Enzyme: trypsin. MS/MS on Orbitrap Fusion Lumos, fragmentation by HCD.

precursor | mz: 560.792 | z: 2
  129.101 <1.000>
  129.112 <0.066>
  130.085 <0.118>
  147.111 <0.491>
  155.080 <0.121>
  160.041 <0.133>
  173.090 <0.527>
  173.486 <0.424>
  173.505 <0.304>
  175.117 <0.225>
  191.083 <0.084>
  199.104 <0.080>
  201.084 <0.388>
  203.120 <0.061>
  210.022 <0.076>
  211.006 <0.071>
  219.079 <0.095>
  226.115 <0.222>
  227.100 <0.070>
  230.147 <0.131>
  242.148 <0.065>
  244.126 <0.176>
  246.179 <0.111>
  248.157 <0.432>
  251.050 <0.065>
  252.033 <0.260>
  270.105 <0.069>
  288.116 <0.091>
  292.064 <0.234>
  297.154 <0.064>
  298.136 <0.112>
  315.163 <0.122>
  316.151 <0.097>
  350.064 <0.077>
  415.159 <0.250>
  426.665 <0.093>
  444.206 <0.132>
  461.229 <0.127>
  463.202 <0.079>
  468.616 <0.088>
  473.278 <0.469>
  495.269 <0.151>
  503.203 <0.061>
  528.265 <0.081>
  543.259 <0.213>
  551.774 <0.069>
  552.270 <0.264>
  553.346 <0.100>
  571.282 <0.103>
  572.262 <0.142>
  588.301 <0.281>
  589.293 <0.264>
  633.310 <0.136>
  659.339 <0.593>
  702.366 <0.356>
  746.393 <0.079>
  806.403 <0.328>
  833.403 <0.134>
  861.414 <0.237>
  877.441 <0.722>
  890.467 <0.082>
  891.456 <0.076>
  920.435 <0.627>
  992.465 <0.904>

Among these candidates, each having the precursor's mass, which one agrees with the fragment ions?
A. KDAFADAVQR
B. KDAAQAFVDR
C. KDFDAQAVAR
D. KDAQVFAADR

Option A. b and y ions that find a matching peak: 9 for A, 6 for B, 4 for C and 6 for D.

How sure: almost certain
Peak labels: [(992.465, "y9"), (877.441, "y8"), (659.339, "y6"), (473.278, "y4"), (806.403, "y7"), (588.301, "y5"), (552.270, "p-NH3(2+)"), (175.117, "y1"), (226.115, "b2-H2O"), (244.126, "b2"), (315.163, "b3"), (298.136, "b3-NH3"), (571.282, "y5-NH3"), (227.100, "b2-NH3"), (551.774, "p-H2O(2+)"), (129.112, "immonium R"), (297.154, "b3-H2O")]
Probable second peptide in the scan: AESMLQQADK (2+), giving y1 147.111, b2 201.084, b3 288.116, y4 461.229, y6 702.366, y7 833.403, y8 920.435